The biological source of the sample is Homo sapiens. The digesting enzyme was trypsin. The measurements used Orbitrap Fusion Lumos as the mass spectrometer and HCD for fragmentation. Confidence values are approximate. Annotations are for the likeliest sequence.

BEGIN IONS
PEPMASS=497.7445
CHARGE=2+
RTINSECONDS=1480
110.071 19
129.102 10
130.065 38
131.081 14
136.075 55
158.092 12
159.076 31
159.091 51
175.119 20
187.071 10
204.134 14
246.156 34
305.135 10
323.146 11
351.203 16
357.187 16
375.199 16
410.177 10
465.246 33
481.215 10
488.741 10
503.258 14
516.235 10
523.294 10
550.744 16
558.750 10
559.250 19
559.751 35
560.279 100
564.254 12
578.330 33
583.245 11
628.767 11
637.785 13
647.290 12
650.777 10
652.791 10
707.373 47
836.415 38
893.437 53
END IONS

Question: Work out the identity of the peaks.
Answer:
204.134  y2 +GK
351.203  y3 +F
465.246  y4 +N
578.330  y5 +I
707.373  y6 +E
836.415  y7 +E
893.437  y8 +G
159.076  b2 +TG
129.102  y1-18
131.081  a2
488.741  parent-18^2

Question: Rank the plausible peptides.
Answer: TGEEINFGK
Probability: 0.99

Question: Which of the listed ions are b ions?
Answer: b2.

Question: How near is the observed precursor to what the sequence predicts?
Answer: Error -2.3 ppm vs. calculated m/z 497.7456.

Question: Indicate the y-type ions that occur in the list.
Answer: y2, y3, y4, y5, y6, y7 and y8.